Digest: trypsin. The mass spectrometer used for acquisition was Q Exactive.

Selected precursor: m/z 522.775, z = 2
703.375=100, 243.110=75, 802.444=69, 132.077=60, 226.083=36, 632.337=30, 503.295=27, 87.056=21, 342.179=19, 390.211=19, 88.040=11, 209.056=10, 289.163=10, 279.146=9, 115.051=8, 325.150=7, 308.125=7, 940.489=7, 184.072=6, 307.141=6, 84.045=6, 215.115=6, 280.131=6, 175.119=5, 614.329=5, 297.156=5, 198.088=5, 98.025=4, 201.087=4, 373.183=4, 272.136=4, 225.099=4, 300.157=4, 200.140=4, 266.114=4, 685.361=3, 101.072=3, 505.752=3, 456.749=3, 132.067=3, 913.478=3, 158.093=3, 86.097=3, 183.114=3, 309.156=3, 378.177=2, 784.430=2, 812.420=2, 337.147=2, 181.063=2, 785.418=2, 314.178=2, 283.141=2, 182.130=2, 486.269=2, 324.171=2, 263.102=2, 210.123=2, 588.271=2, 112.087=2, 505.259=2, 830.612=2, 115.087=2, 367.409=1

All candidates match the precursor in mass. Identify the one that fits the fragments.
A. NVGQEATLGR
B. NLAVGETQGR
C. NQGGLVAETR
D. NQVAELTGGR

D (NQVAELTGGR). b and y ions matched: 1 for A, 2 for B, 3 for C and 9 for D.

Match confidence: very strong
Assignments: imm(E-18) at 84.045 | imm(L/I) at 86.097 | a1 at 87.056 | imm(Q) at 101.072 | imm(R-17) at 112.087 | internal-GG at 115.051 | y1-17 at 158.093 | y1 at 175.119 | internal-AE at 201.087 | a2 at 215.115 | b2-18 at 225.099 | b2-17 at 226.083 | b2 at 243.110 | y3-17 at 272.136 | y3 at 289.163 | internal-VAE at 300.157 | b3-18 at 324.171 | b3-17 at 325.150 | b3 at 342.179 | y4-17 at 373.183 | y4 at 390.211 | y9-18^2 at 456.749 | y5-17 at 486.269 | y5 at 503.295 | y6-18 at 614.329 | y6 at 632.337 | y7-18 at 685.361 | y7 at 703.375 | y8-18 at 784.430 | y8-17 at 785.418 | y8 at 802.444 | y9-17 at 913.478